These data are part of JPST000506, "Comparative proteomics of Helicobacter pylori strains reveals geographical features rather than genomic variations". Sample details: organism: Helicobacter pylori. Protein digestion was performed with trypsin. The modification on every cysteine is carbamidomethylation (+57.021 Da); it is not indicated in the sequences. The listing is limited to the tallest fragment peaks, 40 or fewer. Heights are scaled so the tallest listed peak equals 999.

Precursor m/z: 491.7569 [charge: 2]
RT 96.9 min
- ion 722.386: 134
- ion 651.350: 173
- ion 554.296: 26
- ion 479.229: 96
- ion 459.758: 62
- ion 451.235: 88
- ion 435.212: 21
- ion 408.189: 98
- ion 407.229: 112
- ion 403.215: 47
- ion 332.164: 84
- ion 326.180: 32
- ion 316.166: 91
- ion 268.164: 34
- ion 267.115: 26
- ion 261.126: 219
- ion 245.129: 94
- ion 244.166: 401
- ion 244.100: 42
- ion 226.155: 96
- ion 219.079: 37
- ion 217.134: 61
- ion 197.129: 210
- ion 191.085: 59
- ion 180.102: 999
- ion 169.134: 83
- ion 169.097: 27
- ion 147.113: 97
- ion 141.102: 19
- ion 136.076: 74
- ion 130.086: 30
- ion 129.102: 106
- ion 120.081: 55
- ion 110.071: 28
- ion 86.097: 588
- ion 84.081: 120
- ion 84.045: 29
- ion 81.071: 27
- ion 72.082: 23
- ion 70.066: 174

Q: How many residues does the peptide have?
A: Residues: 8.

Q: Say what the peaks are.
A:
* 70.066 = P immonium
* 84.081 = K-NH3 immonium
* 86.097 = L/I immonium
* 120.081 = F immonium
* 129.102 = y1-H2O
* 130.086 = y1-NH3
* 136.076 = Y immonium
* 141.102 = AP-CO internal
* 147.113 = y1
* 169.097 = AP internal
* 191.085 = M[Oxidation]A-CO internal
* 197.129 = b2-CH4SO
* 217.134 = PF-CO internal
* 219.079 = M[Oxidation]A internal
* 226.155 = y2-H2O
* 244.166 = y2
* 245.129 = PF internal
* 261.126 = b2
* 268.164 = b3-CH4SO
* 316.166 = APF internal
* 326.180 = y5 2+
* 332.164 = b3
* 403.215 = y7-CH4SO 2+
* 407.229 = y3
* 408.189 = PFY internal
* 435.212 = y7 2+
* 459.758 = precursor-CH4SO 2+
* 479.229 = APFY internal
* 554.296 = y4
* 651.350 = y5
* 722.386 = y6

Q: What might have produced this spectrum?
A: LM[Oxidation]APFYPK 0.99

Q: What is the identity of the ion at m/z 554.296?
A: Ion: y4. m/z: 554.296. Corresponds to the last 4 residues (FYPK), charge 1+.

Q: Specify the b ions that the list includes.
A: b2 and b3.

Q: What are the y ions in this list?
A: y1, y2, y3, y4, y5, y6 and y7.

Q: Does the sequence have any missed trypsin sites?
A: No missed cleavages.